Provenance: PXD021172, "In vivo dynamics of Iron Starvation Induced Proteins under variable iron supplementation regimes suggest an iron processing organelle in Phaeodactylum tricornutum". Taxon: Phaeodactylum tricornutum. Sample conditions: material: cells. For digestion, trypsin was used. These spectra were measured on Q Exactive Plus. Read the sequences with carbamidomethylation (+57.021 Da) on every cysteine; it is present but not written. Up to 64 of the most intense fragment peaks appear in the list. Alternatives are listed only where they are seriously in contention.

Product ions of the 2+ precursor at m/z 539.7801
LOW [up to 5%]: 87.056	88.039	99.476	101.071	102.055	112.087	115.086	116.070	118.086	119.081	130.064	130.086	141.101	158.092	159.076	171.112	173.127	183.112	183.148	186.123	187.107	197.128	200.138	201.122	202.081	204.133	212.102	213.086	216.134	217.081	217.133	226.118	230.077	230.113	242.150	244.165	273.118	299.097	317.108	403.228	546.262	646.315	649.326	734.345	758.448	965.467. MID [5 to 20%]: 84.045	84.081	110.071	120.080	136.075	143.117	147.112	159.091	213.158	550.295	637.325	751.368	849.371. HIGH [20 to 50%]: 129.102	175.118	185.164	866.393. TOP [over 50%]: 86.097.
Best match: LVDNSFLDR [99%]
Modified residues: none | Chemical formula: C47H75N13O16 | Mass error: +0.2 ppm | Explained intensity: 63% | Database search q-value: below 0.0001 | Protein match: PDZ domain-containing protein (PTTT1_LOCUS8027, A0A8J9X0L3) | Protein positions: 121-129 | Protein's organism: Phaeodactylum tricornutum | Precursor neutral mass: 1077.546 Da | Order not shown by the fragments: L7-D8
Peak annotations: imm L/I 86.097 | imm N 87.056 | imm D 88.039 | imm R-NH3 112.087 | imm F 120.080 | y1-NH3 158.092 | y1 175.118 | a2 185.164 | NS internal 202.081 | b2 213.158 | DN internal 230.077 | y2-NH3 273.118 | DNS-H2O internal 299.097 | DNS internal 317.108 | y3 403.228 | y4 550.295 | y5 637.325 | y6-NH3 734.345 | y6 751.368 | y7-NH3 849.371 | y7 866.393 | y8 965.467